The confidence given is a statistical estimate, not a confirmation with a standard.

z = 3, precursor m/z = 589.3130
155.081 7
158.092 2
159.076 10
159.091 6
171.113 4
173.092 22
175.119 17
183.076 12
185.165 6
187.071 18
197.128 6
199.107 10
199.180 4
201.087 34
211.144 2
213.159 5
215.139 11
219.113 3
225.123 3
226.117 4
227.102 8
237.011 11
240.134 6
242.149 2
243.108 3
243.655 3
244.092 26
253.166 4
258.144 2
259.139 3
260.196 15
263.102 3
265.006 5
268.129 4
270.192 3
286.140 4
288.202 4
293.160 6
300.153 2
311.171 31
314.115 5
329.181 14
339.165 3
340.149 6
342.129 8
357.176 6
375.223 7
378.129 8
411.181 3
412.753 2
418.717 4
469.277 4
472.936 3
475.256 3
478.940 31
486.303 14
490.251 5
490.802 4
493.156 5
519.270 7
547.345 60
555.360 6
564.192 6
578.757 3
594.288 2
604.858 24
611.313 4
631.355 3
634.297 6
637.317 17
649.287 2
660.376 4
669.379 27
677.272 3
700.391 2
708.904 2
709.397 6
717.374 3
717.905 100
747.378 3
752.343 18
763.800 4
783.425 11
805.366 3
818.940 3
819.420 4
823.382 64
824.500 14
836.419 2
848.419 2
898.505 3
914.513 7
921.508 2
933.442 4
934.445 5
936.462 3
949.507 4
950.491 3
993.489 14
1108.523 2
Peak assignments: y1-NH3 at 158.092; a2 at 173.092; y1 at 175.119; b2-H2O at 183.076; internal LT-H2O at 197.128; internal PE-CO at 199.107; b2 at 201.087; internal IP at 211.144; internal LT at 215.139; internal PQ at 226.117; internal PE at 227.102; internal QI at 242.149; y4 2+ at 243.655; y2-NH3 at 259.139; internal LR at 270.192; b3-H2O at 314.115; internal PED at 342.129; y7 2+ at 412.753; y4-NH3 at 469.277; y12 3+ at 478.940; y4 at 486.303; y8 2+ at 490.802; y9 2+ at 547.345; y10 2+ at 604.858; internal PEDLR at 611.313; y11-H2O 2+ at 660.376; y11 2+ at 669.379; y12-H2O 2+ at 708.904; y12-NH3 2+ at 709.397; y12 2+ at 717.905; y13 2+ at 783.425; y14 2+ at 818.940; y7 at 824.500
Sequences that fit:
#1 EAMPEDLRPQIPLTR [99%]
Modifications: none
Monoisotopic mass: 1764.9193 Da
Intensity explained: 50%
Backbone bonds with an ion: 10 of 14
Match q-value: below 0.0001
Source protein: DNA polymerase I (polA, Q5LLS7)
Protein's organism: Ruegeria pomeroyi
Probable second peptide in the scan: ADGIADFDDLK [z=2] - b2 at 187.071; b3 at 244.092; y2 at 260.196; b4 at 357.176; y3 at 375.223; y4 at 490.251; y5 at 637.317; y6 at 752.343; y7 at 823.382; y8 at 936.462; y9 at 993.489

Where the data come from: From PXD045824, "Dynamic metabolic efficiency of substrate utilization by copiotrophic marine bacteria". The study's record names Alteromonas macleodii and Ruegeria pomeroyi DSS-3. Recorded for this sample: strain: DSS-3; material: cells; medium: acetate. Proteins were proteolysed with trypsin. Measured on Orbitrap Fusion.